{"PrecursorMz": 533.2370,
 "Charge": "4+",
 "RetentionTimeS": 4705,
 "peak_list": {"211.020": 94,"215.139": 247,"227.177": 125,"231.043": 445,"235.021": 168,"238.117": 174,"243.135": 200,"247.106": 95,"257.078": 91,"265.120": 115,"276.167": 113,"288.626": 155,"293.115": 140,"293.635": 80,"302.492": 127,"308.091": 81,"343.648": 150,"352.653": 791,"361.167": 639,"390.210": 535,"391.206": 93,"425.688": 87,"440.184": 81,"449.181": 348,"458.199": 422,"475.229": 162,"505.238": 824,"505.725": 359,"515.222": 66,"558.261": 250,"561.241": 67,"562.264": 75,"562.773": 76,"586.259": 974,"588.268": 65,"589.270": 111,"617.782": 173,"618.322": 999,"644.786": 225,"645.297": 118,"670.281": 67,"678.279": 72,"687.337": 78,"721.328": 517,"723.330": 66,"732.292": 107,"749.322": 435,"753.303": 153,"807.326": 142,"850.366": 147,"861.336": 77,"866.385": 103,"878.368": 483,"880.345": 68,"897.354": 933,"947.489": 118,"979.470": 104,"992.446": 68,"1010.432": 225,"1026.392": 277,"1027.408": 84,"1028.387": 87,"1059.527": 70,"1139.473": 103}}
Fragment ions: 618.322 is y5, 586.259 is b5, 505.238 is y4, 390.210 is y3, 721.328 is a6, 878.368 is b7, 749.322 is b6, 458.199 is b4, 1026.392 is y6, 558.261 is a5, 617.782 is y8-18^2, 850.366 is a7, 276.167 is y2, 732.292 is b6-17, 1139.473 is y7, 440.184 is b4-18, 293.635 is b5^2, 861.336 is b7-17, 561.241 is y7-18^2, 515.222 is DRDQ internal
Sequence: ADRDQYELLC(gsh)LDNTR (55%); alternatively something else (45%)
Neutral mass: 2128.919 Da

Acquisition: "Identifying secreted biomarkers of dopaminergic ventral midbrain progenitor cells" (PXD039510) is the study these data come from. Sample: Homo sapiens. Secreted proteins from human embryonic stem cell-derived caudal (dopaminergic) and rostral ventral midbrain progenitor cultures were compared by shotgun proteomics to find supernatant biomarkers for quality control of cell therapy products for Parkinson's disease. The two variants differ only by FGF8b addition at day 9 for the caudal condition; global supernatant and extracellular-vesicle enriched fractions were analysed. The sample: method: label-free LC-MS/MS, Q Exactive HF-X. Proteins were subjected to digestion with trypsin. Fragmentation = HCD.